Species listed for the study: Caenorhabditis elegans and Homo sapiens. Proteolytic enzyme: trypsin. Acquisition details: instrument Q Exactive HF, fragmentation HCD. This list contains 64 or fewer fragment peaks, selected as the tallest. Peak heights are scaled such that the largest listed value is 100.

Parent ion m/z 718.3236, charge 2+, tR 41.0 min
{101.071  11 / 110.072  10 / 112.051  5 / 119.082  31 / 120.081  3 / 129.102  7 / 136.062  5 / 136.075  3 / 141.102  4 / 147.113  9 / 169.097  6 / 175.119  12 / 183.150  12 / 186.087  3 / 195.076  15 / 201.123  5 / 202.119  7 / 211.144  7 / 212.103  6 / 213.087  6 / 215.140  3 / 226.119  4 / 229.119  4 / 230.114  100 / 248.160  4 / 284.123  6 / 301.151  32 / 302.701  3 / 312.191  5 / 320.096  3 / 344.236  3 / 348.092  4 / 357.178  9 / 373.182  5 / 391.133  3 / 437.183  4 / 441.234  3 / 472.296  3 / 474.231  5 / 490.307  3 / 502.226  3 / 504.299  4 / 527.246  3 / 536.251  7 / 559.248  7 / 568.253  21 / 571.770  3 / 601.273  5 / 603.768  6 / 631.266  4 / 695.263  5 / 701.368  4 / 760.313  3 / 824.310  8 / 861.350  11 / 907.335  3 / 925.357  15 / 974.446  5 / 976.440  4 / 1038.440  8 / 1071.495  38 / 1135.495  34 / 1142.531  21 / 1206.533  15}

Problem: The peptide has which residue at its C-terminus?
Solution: Aspartate, D.

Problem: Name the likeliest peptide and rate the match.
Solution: TQAPLTEEEM(+15.99)RD
P(correct): 99%
Other candidates: none

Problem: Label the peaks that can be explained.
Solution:
101.071,imm(Q)
141.102,AP-CO internal
169.097,AP internal
183.150,PL-CO internal
202.119,a(2)
211.144,PL internal
212.103,b(2)-H2O
213.087,b(2)-NH3
215.140,LT internal
230.114,b(2)
284.123,b(3)-NH3
301.151,b(3)
312.191,PLT internal
373.182,y(3)-CH4SO
437.183,y(3)
441.234,PLTE internal
502.226,y(4)-CH4SO
536.251,y(9)-CH4SO++
559.248,y(9)-H2O++
568.253,y(9)++
571.770,y(10)-CH4SO++
603.768,y(10)++
631.266,y(5)-CH4SO
695.263,y(5)
760.313,y(6)-CH4SO
824.310,y(6)
925.357,y(7)
974.446,y(8)-CH4SO
1038.440,y(8)
1071.495,y(9)-CH4SO
1135.495,y(9)
1142.531,y(10)-CH4SO
1206.533,y(10)

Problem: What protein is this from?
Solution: Eukaryotic translation initiation factor 3 subunit B (eif-3.B, Q9XWI6, Caenorhabditis elegans), residues 714 to 725.

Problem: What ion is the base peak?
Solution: The signal at m/z 230.114 corresponds to b(2), namely the first 2 residues (TQ), charge 1+.